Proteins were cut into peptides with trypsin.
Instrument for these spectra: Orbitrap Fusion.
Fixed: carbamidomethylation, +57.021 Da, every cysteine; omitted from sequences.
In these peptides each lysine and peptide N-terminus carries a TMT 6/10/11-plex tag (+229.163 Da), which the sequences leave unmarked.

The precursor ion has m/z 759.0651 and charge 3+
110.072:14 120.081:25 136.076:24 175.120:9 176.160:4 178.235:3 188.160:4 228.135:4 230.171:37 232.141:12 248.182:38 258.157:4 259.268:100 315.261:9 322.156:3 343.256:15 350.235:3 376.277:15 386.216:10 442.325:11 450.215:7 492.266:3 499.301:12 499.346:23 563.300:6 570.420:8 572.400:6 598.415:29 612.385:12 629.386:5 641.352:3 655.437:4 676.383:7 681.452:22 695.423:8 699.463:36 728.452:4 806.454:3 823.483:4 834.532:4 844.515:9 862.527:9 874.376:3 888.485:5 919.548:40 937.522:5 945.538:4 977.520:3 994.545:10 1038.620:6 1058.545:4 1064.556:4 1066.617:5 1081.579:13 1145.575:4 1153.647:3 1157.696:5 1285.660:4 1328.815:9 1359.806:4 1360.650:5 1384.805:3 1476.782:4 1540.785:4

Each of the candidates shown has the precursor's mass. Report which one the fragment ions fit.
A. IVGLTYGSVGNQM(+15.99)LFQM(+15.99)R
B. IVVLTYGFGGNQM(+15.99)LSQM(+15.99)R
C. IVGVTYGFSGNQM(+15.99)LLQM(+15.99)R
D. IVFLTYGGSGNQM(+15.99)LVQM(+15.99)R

C; IVGVTYGFSGNQM(+15.99)LLQM(+15.99)R. Matched b and y ion counts: 6 for A, 5 for B, 14 for C and 5 for D.

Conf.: very high
Fragment annotation:
mz,ion
175.120,y1
322.156,y2
450.215,y3
563.300,y4
676.383,y5
343.256,b1
442.325,b2
499.346,b3
598.415,b4
699.463,b5
862.527,b6
919.548,b7
1066.617,b8
1153.647,b9
258.157,y2-64
386.216,y3-64
499.301,y4-64
612.385,y5-64
1058.545,y9-64
1145.575,y10-64
681.452,b5-18
844.515,b6-18
315.261,a1
570.420,a4
834.532,a6
1038.620,a8
120.081,Imm-F
136.076,Imm-Y
230.171,whole tag